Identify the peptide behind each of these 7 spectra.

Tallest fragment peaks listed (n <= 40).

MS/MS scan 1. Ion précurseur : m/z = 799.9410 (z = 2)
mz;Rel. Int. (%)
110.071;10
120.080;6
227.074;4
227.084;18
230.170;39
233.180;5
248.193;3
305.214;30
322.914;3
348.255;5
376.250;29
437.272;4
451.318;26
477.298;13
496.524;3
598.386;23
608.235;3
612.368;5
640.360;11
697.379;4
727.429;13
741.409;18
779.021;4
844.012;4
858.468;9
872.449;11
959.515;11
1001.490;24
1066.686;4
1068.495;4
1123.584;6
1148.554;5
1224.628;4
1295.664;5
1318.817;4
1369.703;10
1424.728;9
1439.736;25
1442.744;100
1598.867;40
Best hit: (tmtpro)-ATYTMEFK(tmtpro)
Chance of being right: 0.99
Chemical formula: C61[13C]14H117N11[15N]4O20S | Calculated mass: 1597.8671 Da | Intensity explained: 50% | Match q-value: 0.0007 | Measured neutral mass: 1597.867 Da
Matched peaks:
120.080	imm F
305.214	cleaved tag
348.255	a1
376.250	b1
451.318	y1
477.298	b2
598.386	y2
612.368	a3
640.360	b3
727.429	y3
741.409	b4
858.468	y4
872.449	b5
959.515	y5
1001.490	b6
1148.554	b7
1598.867	precursor

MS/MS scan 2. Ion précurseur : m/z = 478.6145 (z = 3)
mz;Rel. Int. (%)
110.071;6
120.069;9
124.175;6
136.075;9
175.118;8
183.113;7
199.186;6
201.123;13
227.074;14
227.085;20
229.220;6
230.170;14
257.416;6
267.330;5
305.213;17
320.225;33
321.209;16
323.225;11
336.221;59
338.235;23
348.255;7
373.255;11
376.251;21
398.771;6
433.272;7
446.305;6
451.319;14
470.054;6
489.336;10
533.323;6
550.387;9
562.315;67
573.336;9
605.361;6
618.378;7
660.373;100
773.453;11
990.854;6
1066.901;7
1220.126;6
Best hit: (tmtpro)-AGEVISAEVVR
Chance of being right: 0.99
Chemical formula: C56[13C]7H109N15[15N]2O20 | Calculated mass: 1432.8210 Da | Intensity explained: 42% | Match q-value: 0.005 | Measured neutral mass: 1432.822 Da
Matched peaks:
175.118	y1
305.213	cleaved tag
348.255	a1
373.255	y3
376.251	b1
433.272	b2
562.315	b3
573.336	y5
660.373	y6
773.453	y7

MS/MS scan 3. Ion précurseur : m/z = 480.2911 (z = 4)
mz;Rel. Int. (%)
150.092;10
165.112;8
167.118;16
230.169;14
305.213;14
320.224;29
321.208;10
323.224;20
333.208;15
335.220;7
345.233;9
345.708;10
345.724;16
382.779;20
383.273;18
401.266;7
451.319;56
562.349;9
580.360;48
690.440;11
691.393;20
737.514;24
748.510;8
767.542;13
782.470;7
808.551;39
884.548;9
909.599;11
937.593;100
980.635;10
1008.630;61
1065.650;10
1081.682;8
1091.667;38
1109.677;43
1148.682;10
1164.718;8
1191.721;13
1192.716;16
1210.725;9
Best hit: (tmtpro)-K(tmtpro)AEATTQEK(tmtpro)
Chance of being right: 0.99
Chemical formula: C65[13C]21H147N15[15N]6O26 | Calculated mass: 1917.1353 Da | Intensity explained: 64% | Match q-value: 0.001 | Measured neutral mass: 1917.135 Da
Matched peaks:
305.213	cleaved tag
345.708	y3-H2O 2+
451.319	y1
562.349	y2-H2O
580.360	y2
691.393	y3-NH3
737.514	b1
808.551	b2
909.599	a3
937.593	b3
980.635	a4
1008.630	b4
1081.682	a5
1091.667	b5-H2O
1109.677	b5
1192.716	b6-H2O
1210.725	b6

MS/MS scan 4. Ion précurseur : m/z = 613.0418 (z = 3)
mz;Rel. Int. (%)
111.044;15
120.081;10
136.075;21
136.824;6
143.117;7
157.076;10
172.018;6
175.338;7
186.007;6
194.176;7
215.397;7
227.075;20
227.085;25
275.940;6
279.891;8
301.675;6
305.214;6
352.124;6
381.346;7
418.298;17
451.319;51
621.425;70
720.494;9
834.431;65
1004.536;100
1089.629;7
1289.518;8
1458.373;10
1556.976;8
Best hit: (tmtpro)-LWDDLGLVGLK(tmtpro)
Chance of being right: 0.99
Chemical formula: C74[13C]14H143N15[15N]4O22 | Calculated mass: 1836.1006 Da | Intensity explained: 60% | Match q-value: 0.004 | Measured neutral mass: 1836.104 Da
Matched peaks:
305.214	cleaved tag
418.298	b1
451.319	y1
621.425	y3
720.494	y4
834.431	b4
1004.536	b6

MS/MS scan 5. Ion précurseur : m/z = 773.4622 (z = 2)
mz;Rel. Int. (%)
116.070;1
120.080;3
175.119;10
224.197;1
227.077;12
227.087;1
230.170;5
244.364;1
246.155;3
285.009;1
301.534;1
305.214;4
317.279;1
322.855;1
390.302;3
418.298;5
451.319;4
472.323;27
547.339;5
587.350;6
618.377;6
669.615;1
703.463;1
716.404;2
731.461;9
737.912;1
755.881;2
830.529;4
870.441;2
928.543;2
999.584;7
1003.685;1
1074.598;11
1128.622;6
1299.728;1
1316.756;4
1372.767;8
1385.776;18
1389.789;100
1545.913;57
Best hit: (tmtpro)-LEALVEDLIAR
Chance of being right: 0.99
Chemical formula: C63[13C]7H121N15[15N]2O21 | Calculated mass: 1544.9098 Da | Intensity explained: 49% | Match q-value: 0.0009 | Measured neutral mass: 1544.910 Da
Matched peaks:
175.119	y1
246.155	y2
305.214	cleaved tag
390.302	a1
418.298	b1
472.323	y4
547.339	b2
587.350	y5
618.377	b3
703.463	a4
731.461	b4
830.529	b5
928.543	y8
999.584	y9
1074.598	b7
1128.622	y10
1545.913	precursor

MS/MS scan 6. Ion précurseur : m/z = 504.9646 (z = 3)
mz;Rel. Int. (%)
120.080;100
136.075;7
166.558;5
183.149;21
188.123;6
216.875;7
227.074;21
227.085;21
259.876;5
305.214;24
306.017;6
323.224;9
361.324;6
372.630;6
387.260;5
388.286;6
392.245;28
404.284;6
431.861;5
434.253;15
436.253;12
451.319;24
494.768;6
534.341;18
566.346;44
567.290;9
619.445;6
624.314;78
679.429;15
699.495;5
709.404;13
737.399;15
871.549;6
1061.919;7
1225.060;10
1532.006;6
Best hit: (tmtpro)-MMGLPIDK(tmtpro)
Chance of being right: 0.99
Chemical formula: C55[13C]14H119N11[15N]4O17S2 | Calculated mass: 1511.8701 Da | Intensity explained: 41% | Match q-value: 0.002 | Measured neutral mass: 1511.872 Da
Matched peaks:
305.214	cleaved tag
436.253	b1
451.319	y1
566.346	y2
567.290	b2
624.314	b3
679.429	y3
709.404	a4
737.399	b4
871.549	y5-H2O

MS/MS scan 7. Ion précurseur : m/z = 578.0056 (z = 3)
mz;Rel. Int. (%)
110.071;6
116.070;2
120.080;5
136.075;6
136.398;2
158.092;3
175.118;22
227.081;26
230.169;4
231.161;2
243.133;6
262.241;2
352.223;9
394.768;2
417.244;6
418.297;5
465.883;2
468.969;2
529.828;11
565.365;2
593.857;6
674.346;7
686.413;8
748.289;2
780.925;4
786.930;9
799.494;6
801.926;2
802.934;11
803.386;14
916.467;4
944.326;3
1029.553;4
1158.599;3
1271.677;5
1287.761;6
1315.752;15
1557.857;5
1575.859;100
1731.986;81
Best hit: (tmtpro)-RLELIEQEIER
Chance of being right: 0.90
Chemical formula: C69[13C]7H131N19[15N]2O24 | Calculated mass: 1730.9851 Da | Intensity explained: 50% | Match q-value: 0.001 | Measured neutral mass: 1730.995 Da
Matched peaks:
158.092	y1-NH3
175.118	y1
231.161	b1 2+
352.223	b3 2+
417.244	y3
529.828	b6 2+
593.857	b7 2+
674.346	y5
686.413	b3-NH3
799.494	b4-NH3
803.386	y6
916.467	y7
1029.553	y8
1158.599	y9
1271.677	y10
1287.761	a8
1315.752	b8
1731.986	precursor

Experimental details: Proteolysis: trypsin. Analysis was carried out on Orbitrap Exploris 480. Fragment m/z values are singly charged equivalents where a charge could be assigned, and as recorded otherwise.